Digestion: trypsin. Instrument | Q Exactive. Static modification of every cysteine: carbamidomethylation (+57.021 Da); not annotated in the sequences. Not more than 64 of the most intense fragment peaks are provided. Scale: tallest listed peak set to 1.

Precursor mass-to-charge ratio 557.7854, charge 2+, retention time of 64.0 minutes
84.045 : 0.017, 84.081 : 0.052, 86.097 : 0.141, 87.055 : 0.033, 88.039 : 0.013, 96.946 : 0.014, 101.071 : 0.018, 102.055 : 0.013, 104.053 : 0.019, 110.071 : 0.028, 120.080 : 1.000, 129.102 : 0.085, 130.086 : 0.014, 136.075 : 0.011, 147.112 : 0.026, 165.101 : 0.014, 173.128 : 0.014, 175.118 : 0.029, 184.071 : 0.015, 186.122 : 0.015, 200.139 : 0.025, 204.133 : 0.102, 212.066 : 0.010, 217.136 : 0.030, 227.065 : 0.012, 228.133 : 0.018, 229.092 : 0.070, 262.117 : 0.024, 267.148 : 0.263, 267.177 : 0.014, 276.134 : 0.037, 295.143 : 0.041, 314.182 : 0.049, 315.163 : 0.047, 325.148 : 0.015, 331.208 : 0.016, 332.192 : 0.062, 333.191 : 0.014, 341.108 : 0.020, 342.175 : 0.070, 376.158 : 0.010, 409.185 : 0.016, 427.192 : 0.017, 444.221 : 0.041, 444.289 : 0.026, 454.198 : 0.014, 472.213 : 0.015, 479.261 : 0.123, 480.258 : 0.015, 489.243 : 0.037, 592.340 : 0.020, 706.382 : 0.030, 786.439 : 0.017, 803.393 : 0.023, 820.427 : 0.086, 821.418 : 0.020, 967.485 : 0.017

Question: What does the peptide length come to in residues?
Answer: Its length is 9 residues.

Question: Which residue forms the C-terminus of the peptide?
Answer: The residue is lysine (K).

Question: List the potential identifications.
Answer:
  FFNNIFQGK: near certain, 99%

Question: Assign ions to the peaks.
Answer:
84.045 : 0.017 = imm Q-NH3, 84.081 : 0.052 = imm K-NH3, 86.097 : 0.141 = imm L/I, 87.055 : 0.033 = imm N, 88.039 : 0.013 = n/a, 96.946 : 0.014 = n/a, 101.071 : 0.018 = imm Q, 102.055 : 0.013 = n/a, 104.053 : 0.019 = n/a, 110.071 : 0.028 = n/a, 120.080 : 1.000 = imm F, 129.102 : 0.085 = y1-H2O, 130.086 : 0.014 = y1-NH3, 136.075 : 0.011 = n/a, 147.112 : 0.026 = y1, 165.101 : 0.014 = n/a, 173.128 : 0.014 = n/a, 175.118 : 0.029 = n/a, 184.071 : 0.015 = n/a, 186.122 : 0.015 = y2-H2O, 200.139 : 0.025 = internal-NI-CO, 204.133 : 0.102 = y2, 212.066 : 0.010 = n/a, 217.136 : 0.030 = n/a, 227.065 : 0.012 = n/a, 228.133 : 0.018 = internal-NI, 229.092 : 0.070 = internal-NN, 262.117 : 0.024 = internal-FN, 267.148 : 0.263 = a2, 267.177 : 0.014 = n/a, 276.134 : 0.037 = internal-FQ, 295.143 : 0.041 = b2, 314.182 : 0.049 = y3-H2O, 315.163 : 0.047 = y3-NH3, 325.148 : 0.015 = n/a, 331.208 : 0.016 = n/a, 332.192 : 0.062 = y3, 333.191 : 0.014 = n/a, 341.108 : 0.020 = n/a, 342.175 : 0.070 = internal-NNI, 376.158 : 0.010 = internal-FNN, 409.185 : 0.016 = b3, 427.192 : 0.017 = n/a, 444.221 : 0.041 = n/a, 444.289 : 0.026 = n/a, 454.198 : 0.014 = n/a, 472.213 : 0.015 = n/a, 479.261 : 0.123 = y4, 480.258 : 0.015 = n/a, 489.243 : 0.037 = internal-FNNI, 592.340 : 0.020 = y5, 706.382 : 0.030 = y6, 786.439 : 0.017 = n/a, 803.393 : 0.023 = n/a, 820.427 : 0.086 = y7, 821.418 : 0.020 = n/a, 967.485 : 0.017 = n/a

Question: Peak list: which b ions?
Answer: b2 and b3.